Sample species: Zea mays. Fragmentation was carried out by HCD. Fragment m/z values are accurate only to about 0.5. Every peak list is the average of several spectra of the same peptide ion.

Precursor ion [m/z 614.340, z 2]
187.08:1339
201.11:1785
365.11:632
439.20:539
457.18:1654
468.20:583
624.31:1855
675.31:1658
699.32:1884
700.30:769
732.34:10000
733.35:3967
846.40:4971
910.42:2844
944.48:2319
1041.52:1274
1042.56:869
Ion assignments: 457.18 = y4, 675.31 = y6 +AF, 732.34 = y7 +G, 944.48 = y9 +VI, 1041.52 = y10 +P, 187.08 = b2 +DA, 624.31 = b7, 439.20 = y4-H2O, 365.11 = b4-H2O, 468.20 = a5, 733.35 = y7 iso1, 1042.56 = y10 iso1
Sequence: DAPVIGAFNPVK
Certainty: 0.99
Modified residues: none
Molecular formula: C57H90N14O16
Monoisotopic mass: 1226.6659 Da
Intensity explained: 69%
Bonds covered: 6 of 11